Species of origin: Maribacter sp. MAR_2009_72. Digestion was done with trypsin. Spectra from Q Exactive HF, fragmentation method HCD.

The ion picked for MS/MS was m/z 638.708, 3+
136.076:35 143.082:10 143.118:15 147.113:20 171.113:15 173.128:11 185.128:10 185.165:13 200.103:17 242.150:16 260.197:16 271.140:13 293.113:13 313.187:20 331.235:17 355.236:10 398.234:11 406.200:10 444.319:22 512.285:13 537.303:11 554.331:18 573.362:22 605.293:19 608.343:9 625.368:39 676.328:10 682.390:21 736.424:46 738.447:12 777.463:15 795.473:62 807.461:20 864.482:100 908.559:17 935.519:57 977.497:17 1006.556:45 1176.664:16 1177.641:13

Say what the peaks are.
y1 +K at 147.113, y2 +L at 260.197, y3 +A at 331.235, y4 +L at 444.319, y5 +E at 573.362, y6 +Y at 736.424, y7 +A at 807.461, y8 +G at 864.482, y9 +A at 935.519, y10 +A at 1006.556, y12 +GI at 1176.664, b2 +IG at 171.113, b4 +IA at 355.236, b6 +AQ at 554.331, b7 +A at 625.368, b8 +L at 738.447, b9 +G at 795.473, b10 +I at 908.559, b6-NH3 at 537.303, b7-NH3 at 608.343, b9-H2O at 777.463, a2 at 143.118, int AA at 143.082, int IA at 185.128, int AQ at 200.103, int GIA at 242.150, int AAQ at 271.140, int YE at 293.113, int QAL at 313.187, int YEL at 406.200, imm Y at 136.076

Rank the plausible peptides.
IGIAAQALGIAAGAYELALK
Chance of being right: 98%

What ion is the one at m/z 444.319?
The peak at m/z 444.319 is y4: the last 4 residues (LALK), charge 1+.